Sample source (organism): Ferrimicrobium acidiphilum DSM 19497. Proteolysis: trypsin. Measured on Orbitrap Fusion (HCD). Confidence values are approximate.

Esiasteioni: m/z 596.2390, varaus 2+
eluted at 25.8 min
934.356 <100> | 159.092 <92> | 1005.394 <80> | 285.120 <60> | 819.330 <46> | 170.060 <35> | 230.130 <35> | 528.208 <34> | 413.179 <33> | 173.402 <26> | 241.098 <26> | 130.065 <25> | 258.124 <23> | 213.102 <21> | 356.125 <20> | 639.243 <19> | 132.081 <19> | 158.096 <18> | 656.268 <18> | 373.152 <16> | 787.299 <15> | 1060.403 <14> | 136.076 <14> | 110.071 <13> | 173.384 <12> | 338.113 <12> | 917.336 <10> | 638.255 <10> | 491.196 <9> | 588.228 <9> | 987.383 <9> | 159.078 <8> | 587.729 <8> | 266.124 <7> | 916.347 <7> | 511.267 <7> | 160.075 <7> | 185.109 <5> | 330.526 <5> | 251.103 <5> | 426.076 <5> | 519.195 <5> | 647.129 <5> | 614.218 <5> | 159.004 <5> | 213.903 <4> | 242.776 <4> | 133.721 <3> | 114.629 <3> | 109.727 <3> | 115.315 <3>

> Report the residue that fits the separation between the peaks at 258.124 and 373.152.
Gap 115.028: aspartate (D), residue mass 115.027.

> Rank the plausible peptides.
WADYQDGAHE, 99%

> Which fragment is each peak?
- immonium H, 110.07
- immonium Y, 136.08
- immonium W, 159.09
- a2, 230.13
- b2, 258.12
- internal GAH, 266.12
- y2, 285.12
- b3, 373.15
- y4, 413.18
- y5, 528.21
- precursor-NH3^2, 587.73
- precursor-NH3^2 M+1, 588.23
- y6-H2O, 638.26
- y6-NH3, 639.24
- y6, 656.27
- y7, 819.33
- y8-H2O, 916.35
- y8-NH3, 917.34
- y8, 934.36
- y9-H2O, 987.38
- y9, 1005.39